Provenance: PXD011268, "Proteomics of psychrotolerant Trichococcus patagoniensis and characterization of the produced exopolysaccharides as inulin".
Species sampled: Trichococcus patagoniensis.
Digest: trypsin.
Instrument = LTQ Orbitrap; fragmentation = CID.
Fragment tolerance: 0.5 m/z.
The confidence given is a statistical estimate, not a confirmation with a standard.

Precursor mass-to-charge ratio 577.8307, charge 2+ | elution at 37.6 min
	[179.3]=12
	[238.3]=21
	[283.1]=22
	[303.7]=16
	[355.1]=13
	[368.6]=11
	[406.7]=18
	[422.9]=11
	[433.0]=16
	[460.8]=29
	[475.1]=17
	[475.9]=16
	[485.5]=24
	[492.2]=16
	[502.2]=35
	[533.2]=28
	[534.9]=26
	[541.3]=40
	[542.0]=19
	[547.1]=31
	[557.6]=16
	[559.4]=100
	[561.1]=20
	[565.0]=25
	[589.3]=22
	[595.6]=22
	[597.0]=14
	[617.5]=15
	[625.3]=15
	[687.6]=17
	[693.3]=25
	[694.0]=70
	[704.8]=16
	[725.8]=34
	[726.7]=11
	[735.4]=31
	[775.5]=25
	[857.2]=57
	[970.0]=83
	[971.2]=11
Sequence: IALYGVDYLK
How sure: 98%
Theoretical neutral mass: 1153.6383 Da | Error: +7.4 ppm | Share of listed intensity explained: 20% | Cleavages seen: 4 of 9 | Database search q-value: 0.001 | From protein: Formate acetyltransferase (C8U37_10680, A0A2T5IM95) | Organism: Trichococcus patagoniensis | Observed mass: 1153.647 Da | Stretches of unproven order: I1-A2, G5-D7, Y8-K10
Fragment ions: {"y6": 694.0, "y7": 857.2, "b4": 460.8, "y8++": 485.5, "a4": 433.0, "y3": 422.9}